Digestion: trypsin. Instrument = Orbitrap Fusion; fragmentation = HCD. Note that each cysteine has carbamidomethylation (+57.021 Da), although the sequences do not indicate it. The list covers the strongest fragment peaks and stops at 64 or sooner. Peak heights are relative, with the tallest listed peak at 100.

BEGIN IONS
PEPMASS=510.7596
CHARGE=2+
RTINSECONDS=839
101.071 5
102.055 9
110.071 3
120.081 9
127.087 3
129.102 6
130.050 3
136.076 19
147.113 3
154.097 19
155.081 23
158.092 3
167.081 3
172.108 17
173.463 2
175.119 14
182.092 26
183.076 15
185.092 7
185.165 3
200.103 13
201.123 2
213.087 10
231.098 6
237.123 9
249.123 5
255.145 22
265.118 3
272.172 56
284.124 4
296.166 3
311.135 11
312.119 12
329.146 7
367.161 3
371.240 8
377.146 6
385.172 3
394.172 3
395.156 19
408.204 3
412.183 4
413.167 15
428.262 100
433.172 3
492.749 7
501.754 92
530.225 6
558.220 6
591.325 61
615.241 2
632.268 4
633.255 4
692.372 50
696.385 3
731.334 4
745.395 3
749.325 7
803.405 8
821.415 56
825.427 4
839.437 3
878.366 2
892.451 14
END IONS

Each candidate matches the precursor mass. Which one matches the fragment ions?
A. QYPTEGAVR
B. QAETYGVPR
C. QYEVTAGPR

B, that is, QAETYGVPR. b and y ions with a match: 2 for A, 11 for B and 3 for C.

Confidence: very high, 99%
What each peak is:
175.119,y1
272.172,y2
371.240,y3
428.262,y4
591.325,y5
296.166,y5++
692.372,y6
821.415,y7
892.451,y8
200.103,b2
329.146,b3
158.092,y1-NH3
255.145,y2-NH3
803.405,y7-H2O
182.092,b2-H2O
183.076,b2-NH3
311.135,b3-H2O
312.119,b3-NH3
412.183,b4-H2O
413.167,b4-NH3
632.268,b6-H2O
633.255,b6-NH3
731.334,b7-H2O
101.071,a1
172.108,a2
501.754,precursor-H2O++
213.087,ET-H2O internal
231.098,ET internal
237.123,TY-CO internal
265.118,TY internal
102.055,imm. E
136.076,imm. Y